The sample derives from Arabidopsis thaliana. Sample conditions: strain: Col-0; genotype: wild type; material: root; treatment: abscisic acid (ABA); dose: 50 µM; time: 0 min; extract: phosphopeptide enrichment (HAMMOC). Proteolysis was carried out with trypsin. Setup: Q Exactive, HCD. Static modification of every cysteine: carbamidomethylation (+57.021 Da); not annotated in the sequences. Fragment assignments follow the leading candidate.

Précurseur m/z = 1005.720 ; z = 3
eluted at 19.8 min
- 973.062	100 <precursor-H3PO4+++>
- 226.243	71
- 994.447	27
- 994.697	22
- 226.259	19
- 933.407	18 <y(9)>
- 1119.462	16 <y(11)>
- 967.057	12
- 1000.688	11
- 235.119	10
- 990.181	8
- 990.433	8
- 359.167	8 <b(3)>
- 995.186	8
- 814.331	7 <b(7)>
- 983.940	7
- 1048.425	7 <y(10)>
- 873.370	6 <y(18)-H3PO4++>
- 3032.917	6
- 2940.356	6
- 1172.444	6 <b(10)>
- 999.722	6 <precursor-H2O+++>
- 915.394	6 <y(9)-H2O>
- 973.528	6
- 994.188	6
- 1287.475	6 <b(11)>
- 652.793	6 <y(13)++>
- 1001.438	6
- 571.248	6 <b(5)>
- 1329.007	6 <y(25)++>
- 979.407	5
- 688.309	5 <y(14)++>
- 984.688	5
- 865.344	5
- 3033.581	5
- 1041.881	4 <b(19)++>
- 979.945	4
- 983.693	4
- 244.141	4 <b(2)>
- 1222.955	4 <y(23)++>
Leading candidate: SRDPDQDQDDDS[Phospho]GEAGKADGSGGENQER - probable, 90%
PTMs: phosphorylation on S12
Explained intensity: 46%
Backbone bonds with an ion: 11 of 27
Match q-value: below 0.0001
Organism: Arabidopsis thaliana
Precursor neutral mass: 3014.138 Da
Residues whose order the peaks leave open: S1-R2, P4-D5, Q6-D7, Q8-D10, S12-E14, G16-K17, G20-R28